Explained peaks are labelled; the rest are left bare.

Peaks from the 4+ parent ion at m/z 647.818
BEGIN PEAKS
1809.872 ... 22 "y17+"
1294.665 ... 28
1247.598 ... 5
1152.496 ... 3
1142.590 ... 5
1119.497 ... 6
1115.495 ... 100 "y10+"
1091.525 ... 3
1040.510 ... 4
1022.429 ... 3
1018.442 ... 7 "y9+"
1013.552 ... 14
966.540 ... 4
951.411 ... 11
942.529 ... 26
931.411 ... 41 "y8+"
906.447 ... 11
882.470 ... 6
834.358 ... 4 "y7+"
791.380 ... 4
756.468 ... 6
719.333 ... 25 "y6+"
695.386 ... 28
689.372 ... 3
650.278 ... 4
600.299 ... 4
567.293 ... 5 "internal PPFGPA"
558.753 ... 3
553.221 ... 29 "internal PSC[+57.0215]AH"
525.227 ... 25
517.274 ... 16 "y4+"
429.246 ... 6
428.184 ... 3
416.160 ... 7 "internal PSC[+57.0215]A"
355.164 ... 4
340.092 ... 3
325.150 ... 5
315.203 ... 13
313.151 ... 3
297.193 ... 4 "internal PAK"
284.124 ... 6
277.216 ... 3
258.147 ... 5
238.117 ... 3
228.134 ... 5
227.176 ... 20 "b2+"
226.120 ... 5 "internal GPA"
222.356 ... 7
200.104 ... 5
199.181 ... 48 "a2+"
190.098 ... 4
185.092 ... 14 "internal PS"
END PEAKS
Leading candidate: ILPSC[+57.0215]AHPPFGPAKPSPDSDVNER
Probability: 0.90
Molecular formula: C113H174N32O36S | Intensity explained: 55% | Neutral mass: 2587.243 Da | Order taken from the database: P3-H7, P8-K14, S19-D20, V21-R24

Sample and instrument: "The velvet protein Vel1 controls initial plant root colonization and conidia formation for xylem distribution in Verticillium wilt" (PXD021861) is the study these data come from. The sample originates from Verticillium dahliae JR2. Proteins were subjected to digestion with trypsin. Measurements were performed with Q Exactive HF as the instrument. Fragment peaks have been charge-reduced to 1+ wherever their charge could be determined.